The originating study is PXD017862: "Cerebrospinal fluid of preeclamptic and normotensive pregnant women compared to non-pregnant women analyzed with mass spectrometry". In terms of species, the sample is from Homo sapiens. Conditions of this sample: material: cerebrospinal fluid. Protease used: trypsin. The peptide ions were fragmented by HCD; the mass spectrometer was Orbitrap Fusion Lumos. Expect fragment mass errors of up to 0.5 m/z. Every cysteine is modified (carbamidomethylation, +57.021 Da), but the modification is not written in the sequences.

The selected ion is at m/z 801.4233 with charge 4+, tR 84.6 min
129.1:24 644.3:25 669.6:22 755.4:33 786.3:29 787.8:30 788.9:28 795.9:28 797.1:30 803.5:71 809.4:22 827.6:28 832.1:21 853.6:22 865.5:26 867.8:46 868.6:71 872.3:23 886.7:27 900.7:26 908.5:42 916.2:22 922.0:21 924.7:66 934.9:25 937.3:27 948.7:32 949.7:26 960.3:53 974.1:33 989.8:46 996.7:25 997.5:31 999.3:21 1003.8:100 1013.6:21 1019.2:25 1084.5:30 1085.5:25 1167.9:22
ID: RPEDQELESLSAIEAELEKVAHQLQALR (90%)
Monoisotopic mass: 3201.6630 Da | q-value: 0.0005 | From protein: Chromogranin-A (CHGA, P10645) | Protein positions: 428-455 | Precursor neutral mass: 3201.664 Da | Order not fixed by the main ion series: R1-E6, L7-E8, I13-E14, A15-A21, H22-R28
Marked peaks:
129.1 24 a1
644.3 25 n/a
669.6 22 y18(3+) or b12-18(2+)
755.4 33 b6
786.3 29 n/a
787.8 30 n/a
788.9 28 n/a
795.9 28 n/a
797.1 30 prec-18(4+)
803.5 71 y14(2+)
809.4 22 n/a
827.6 28 n/a
832.1 21 n/a
853.6 22 n/a
865.5 26 y7
867.8 46 n/a
868.6 71 n/a
872.3 23 n/a
886.7 27 n/a
900.7 26 n/a
908.5 42 n/a
916.2 22 n/a
922.0 21 n/a
924.7 66 y16(2+)
934.9 25 n/a
937.3 27 n/a
948.7 32 n/a
949.7 26 n/a
960.3 53 y17(2+)
974.1 33 n/a
989.8 46 n/a
996.7 25 n/a
997.5 31 b8
999.3 21 n/a
1003.8 100 y18(2+)
1013.6 21 n/a
1019.2 25 n/a
1084.5 30 b9
1085.5 25 b9+i
1167.9 22 n/a